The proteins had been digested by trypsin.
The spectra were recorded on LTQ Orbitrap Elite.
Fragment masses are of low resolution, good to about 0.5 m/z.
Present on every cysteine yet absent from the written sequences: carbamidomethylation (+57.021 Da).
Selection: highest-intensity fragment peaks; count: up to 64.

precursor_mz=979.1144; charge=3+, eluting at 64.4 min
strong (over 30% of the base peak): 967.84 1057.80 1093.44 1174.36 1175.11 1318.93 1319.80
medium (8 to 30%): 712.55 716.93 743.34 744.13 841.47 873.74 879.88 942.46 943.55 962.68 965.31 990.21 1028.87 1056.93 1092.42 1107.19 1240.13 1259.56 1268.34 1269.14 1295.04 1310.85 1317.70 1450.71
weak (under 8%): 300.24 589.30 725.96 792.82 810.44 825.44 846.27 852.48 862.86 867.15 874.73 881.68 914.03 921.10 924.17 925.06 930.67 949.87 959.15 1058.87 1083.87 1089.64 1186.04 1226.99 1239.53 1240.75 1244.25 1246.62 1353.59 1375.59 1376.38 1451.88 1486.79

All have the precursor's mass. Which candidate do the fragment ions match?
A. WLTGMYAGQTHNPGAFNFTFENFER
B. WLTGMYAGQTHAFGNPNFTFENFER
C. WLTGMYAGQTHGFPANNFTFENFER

C - WLTGMYAGQTHGFPANNFTFENFER.

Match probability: 99%
Explained peaks: 841.47 is y6, 942.46 is y7, 1089.64 is y8, 1317.70 is y10, 743.34 is y12 2+, 914.03 is y15 2+, 1028.87 is y17 2+, 1056.93 is y18 2+, 1174.36 is y20 2+, 1239.53 is y21 2+, 1268.34 is y22 2+, 1318.93 is y23 2+, 300.24 is b2, 589.30 is b5, 1246.62 is b11, 1450.71 is b13, 725.96 is b13 2+, 867.15 is b16 2+, 924.17 is b17 2+, 1186.04 is b21 2+, 716.93 is b13-H2O 2+, 852.48 is a8, 873.74 is y23-H2O 3+ or y23-NH3 3+, 1092.42 is y19 2+ or b10-NH3, 943.55 is y7 13C, 1451.88 is b13 13C